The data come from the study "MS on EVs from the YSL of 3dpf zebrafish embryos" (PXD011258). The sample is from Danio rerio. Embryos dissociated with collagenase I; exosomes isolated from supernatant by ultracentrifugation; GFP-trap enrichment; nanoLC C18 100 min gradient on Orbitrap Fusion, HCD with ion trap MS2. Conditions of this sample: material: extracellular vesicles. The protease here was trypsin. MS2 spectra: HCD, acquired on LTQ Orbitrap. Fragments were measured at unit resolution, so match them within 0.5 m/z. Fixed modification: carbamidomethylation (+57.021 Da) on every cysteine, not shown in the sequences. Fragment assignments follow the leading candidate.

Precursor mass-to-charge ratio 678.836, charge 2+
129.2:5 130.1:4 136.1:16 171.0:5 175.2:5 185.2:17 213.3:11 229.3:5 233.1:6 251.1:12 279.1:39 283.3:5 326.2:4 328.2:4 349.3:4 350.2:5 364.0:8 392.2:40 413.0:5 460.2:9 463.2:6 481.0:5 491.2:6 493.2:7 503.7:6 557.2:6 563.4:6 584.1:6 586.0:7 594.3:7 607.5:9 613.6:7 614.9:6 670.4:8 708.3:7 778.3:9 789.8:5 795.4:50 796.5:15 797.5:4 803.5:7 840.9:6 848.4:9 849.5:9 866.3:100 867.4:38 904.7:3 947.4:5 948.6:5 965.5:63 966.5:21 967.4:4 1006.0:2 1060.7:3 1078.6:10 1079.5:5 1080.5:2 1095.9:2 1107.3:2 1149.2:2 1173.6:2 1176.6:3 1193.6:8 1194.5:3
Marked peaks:
866.3  y9
965.5  y10
795.4  y8
392.2  b3
279.1  b2
867.4  y9 iso1
966.5  y10 iso1
796.5  y8 iso1
251.1  a2
1078.6  y11
778.3  y8-17
848.4  y9-18
1193.6  y12
364.0  a3
594.3  y6
708.3  y7
493.2  y5
491.2  b4
463.2  a4
129.2  y1-18
947.4  y10-18
1079.5  y11 iso1
349.3  y3
1194.5  y12 iso1
1176.6  y12-17
Top hit: YDIVASNTSGTTK, probability 99%
Monoisotopic mass: 1355.6569 Da | Bonds covered: 9 of 12 | From protein: Titin isoform X1 (ttn.1, A0AC58GHJ4) | Taxon: Danio rerio